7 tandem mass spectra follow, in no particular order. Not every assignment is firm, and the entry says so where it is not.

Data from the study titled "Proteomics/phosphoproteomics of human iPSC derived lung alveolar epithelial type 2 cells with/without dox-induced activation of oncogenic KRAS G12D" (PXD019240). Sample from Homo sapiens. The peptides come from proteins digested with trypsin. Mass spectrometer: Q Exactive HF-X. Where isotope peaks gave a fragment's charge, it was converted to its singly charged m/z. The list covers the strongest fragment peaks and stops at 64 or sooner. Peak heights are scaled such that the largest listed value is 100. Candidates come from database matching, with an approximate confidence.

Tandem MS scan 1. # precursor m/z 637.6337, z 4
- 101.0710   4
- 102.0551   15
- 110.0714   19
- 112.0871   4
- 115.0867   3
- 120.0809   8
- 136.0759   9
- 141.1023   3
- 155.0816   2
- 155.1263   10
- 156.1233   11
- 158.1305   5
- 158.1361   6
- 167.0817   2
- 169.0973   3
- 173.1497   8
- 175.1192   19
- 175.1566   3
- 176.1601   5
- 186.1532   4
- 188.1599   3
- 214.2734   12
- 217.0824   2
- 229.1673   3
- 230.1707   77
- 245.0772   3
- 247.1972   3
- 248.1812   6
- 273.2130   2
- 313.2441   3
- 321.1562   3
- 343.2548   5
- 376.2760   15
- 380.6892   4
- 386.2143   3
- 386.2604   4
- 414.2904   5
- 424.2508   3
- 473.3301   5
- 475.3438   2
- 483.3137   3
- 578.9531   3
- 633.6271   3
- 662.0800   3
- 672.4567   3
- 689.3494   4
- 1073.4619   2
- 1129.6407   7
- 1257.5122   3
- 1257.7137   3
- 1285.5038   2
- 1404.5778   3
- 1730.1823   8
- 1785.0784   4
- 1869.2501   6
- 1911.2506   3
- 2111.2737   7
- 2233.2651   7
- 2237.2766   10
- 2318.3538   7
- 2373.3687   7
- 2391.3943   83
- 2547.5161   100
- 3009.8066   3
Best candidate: (+229.16)-GHYK(+229.16)GQQIGK(+229.16)VVQVYR, probable, 90%
Peak identities:
y1 175.1192
b2 424.2508
b7 1257.7137
b10 1785.0784
b13 2111.2737
y2-NH3 321.1562
p 2547.5161
immonium Q 101.0710
immonium H 110.0714
immonium R-NH3 112.0871
immonium Y 136.0759
intact tag 230.1707

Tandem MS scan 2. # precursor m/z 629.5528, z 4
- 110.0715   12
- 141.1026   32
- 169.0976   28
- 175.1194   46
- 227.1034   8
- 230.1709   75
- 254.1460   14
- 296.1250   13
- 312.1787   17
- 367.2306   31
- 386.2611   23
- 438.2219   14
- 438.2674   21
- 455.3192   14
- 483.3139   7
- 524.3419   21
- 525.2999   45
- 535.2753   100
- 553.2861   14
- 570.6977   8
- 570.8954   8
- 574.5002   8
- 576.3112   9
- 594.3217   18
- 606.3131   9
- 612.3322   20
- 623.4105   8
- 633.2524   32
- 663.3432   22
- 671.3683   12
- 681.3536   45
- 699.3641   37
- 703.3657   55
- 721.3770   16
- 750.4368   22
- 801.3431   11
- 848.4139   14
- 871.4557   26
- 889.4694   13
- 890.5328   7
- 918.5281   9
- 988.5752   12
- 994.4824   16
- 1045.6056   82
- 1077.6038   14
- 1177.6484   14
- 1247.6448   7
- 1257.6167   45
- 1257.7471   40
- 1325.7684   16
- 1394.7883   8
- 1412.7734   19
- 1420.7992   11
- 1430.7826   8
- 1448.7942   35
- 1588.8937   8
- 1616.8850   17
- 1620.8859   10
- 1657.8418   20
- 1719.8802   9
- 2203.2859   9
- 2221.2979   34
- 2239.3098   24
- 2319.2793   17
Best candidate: (+229.16)-HASSSPES(+79.97)PK(+229.16)PAPAPGS(+79.97)HR, confident, 98%
Peak identities:
y1 175.1194
y2 312.1787
y5 633.2524
y7 801.3431
b1 367.2306
b2 438.2674
b3 525.2999
b4 612.3322
b5 699.3641
y4-H3PO4 438.2219
y5-H3PO4 535.2753
y6-H3PO4 606.3131
y7-H3PO4 703.3657
y9-H3PO4 871.4557
y11-H3PO4 1325.7684
b3-H2O^2+ 254.1460
b4-H2O 594.3217
b5-H2O 681.3536
b8-H3PO4 994.4824
b10-H3PO4 1448.7942
b12-H3PO4 1616.8850
a5 671.3683
int(PA-CO) 141.1026
int(PA) 169.0976
int(PE) 227.1034
int(PK(+229.16)) 455.3192
int(PK(+229.16)PA) 623.4105
int(PES(+79.97)PK(+229.16)) 848.4139
immonium H 110.0715
intact tag 230.1709

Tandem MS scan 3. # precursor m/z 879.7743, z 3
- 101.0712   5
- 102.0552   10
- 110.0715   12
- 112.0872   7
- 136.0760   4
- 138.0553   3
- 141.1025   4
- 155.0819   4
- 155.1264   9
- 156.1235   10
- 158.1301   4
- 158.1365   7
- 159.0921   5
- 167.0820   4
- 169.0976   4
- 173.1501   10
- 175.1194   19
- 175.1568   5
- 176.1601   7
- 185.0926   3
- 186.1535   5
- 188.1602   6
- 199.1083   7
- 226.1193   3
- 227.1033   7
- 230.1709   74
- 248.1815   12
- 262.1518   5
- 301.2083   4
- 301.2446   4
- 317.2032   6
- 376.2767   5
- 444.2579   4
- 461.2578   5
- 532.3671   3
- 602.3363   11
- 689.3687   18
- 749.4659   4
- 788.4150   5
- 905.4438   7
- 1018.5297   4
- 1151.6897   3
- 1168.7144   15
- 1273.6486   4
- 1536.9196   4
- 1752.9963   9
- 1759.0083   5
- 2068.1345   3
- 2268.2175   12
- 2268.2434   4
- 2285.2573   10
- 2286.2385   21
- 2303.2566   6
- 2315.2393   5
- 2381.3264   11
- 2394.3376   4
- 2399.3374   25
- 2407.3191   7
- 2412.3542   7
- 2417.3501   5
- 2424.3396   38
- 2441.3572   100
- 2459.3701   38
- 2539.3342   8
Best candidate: (+229.16)-SGSLDSELSVS(+79.97)PK(+229.16)RNS(+79.97)ISR, likely, 65% / (+229.16)-SGSLDSELS(+79.97)VSPK(+229.16)RNS(+79.97)ISR, unlikely, 20% / (+229.16)-SGSLDSELSVS(+79.97)PK(+229.16)RNSIS(+79.97)R, unlikely, 5%
Positional isomers that this scan does not fully resolve.
Peak identities (first sequence):
y1 175.1194
y2 262.1518
b1 317.2032
b3 461.2578
b5 689.3687
b7 905.4438
b8 1018.5297
y4-H3PO4 444.2579
y8-H3PO4 1168.7144
b11-H3PO4 1273.6486
immonium E 102.0552
immonium R-NH3 112.0872
intact tag 230.1709

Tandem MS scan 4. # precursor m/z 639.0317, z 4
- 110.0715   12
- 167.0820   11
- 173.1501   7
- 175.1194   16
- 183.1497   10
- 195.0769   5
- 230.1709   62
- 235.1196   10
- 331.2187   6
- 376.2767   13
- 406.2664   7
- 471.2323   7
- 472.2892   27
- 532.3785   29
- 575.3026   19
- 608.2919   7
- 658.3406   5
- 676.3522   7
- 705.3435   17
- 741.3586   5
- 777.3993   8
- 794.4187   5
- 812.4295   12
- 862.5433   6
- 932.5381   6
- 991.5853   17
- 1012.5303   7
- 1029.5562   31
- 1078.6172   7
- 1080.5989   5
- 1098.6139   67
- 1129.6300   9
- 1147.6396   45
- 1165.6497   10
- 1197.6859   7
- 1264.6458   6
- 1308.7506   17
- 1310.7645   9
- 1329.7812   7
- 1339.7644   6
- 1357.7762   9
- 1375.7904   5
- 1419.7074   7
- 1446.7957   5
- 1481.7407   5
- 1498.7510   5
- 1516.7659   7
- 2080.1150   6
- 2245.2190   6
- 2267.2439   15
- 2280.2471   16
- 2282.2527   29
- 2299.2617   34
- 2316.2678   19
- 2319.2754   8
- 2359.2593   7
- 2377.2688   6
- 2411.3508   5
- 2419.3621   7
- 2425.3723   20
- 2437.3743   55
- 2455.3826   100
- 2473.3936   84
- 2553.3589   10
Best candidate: not identified

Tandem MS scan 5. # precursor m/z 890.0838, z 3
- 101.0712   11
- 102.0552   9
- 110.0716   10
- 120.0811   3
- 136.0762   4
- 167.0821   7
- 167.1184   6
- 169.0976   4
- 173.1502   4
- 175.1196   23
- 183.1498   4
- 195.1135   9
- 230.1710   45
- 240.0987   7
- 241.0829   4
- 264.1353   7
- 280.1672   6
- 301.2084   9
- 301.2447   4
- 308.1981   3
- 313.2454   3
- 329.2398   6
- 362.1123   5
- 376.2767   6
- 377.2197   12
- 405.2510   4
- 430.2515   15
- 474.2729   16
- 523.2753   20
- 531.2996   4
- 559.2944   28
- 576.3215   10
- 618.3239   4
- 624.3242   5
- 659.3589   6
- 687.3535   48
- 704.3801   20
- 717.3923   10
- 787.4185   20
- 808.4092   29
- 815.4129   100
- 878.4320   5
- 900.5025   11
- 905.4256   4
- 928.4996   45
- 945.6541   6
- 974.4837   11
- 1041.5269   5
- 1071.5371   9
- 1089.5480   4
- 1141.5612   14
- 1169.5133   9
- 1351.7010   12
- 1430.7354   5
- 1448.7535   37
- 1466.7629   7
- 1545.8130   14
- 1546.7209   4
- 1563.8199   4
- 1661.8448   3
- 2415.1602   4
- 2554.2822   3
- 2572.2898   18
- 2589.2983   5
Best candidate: (+229.16)-AEEQQLPPPLS(+79.97)PPS(+79.97)PSTPNHR, confident, 99%
Peak identities:
y1 175.1196
y4 523.2753
y5 624.3242
y7 808.4092
y10 1169.5133
b1 301.2084
b2 430.2515
b3 559.2944
b4 687.3535
b5 815.4129
b6 928.4996
y9-H3PO4 974.4837
y10-H3PO4 1071.5371
y16-H3PO4^2+ 878.4320
a3 531.2996
a4 659.3589
a5 787.4185
a6 900.5025
int(PP-CO) 167.1184
int(PP) 195.1135
int(LPP) 308.1981
int(S(+79.97)PP) 362.1123
int(LPPP) 405.2510
immonium Q 101.0712
immonium E 102.0552
immonium H 110.0716
intact tag 230.1710

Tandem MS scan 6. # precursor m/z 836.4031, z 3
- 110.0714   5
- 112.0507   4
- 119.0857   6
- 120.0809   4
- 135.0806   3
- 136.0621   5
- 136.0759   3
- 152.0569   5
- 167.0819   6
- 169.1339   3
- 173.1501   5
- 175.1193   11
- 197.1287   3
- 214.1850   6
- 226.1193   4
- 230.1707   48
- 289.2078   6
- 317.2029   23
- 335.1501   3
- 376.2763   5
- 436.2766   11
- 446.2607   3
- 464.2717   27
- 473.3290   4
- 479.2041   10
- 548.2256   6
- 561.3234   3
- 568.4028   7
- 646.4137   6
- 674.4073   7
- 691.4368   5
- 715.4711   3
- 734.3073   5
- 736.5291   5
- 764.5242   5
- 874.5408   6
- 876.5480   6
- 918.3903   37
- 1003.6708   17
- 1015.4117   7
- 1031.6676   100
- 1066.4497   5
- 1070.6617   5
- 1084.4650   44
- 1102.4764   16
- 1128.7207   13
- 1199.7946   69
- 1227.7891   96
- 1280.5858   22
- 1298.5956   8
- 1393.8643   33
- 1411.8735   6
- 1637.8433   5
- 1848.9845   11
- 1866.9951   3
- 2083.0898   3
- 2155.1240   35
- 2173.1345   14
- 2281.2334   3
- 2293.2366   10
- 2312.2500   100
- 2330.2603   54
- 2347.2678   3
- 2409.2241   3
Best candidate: (+229.16)-SFPIK(+229.16)PVPS(+79.97)PSWS(+79.97)GSC(+57.02)R, probable, 90%
Peak identities:
y1 175.1193
y2 335.1501
y4 479.2041
b1 317.2029
b2 464.2717
b3 561.3234
b4 674.4073
b5 1031.6676
b6 1128.7207
b7 1227.7891
y5-H3PO4 548.2256
y6-H3PO4 734.3073
y8-H3PO4 918.3903
b2-H2O 446.2607
b9-H3PO4 1393.8643
a1 289.2078
a2 436.2766
a4 646.4137
a5 1003.6708
a7 1199.7946
int(PIK(+229.16)) 568.4028
int(FPIK(+229.16)) 715.4711
int(PIK(+229.16)PV) 764.5242
immonium F 120.0809
intact tag 230.1707

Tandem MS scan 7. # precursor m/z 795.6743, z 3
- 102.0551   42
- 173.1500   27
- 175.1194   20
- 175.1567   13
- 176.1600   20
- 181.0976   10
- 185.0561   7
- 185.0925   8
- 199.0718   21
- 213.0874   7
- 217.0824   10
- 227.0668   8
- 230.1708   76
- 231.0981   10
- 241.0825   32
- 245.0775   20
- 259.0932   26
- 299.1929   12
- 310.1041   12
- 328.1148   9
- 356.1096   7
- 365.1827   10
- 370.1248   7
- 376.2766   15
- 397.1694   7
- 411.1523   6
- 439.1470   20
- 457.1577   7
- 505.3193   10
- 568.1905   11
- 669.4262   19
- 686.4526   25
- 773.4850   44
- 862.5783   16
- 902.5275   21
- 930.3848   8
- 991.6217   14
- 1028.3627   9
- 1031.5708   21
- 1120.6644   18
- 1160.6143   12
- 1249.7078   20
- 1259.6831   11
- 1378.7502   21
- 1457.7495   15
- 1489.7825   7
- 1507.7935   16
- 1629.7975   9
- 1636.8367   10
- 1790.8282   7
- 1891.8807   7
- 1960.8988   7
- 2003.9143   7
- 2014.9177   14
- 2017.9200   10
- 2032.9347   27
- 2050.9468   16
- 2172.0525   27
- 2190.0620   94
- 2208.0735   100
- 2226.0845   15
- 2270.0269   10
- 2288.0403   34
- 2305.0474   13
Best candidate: (+229.16)-S(+79.97)TC(+57.02)GDS(+79.97)EVEEESPGK(+229.16)R, probable, 95%
Peak identities:
y1 175.1194
y4 686.4526
y5 773.4850
y6 902.5275
y7 1031.5708
y8 1160.6143
y9 1259.6831
b1 397.1694
y4-NH3 669.4262
y11-H3PO4 1457.7495
y13-H3PO4 1629.7975
b7-H3PO4 1028.3627
immonium E 102.0551
intact tag 230.1708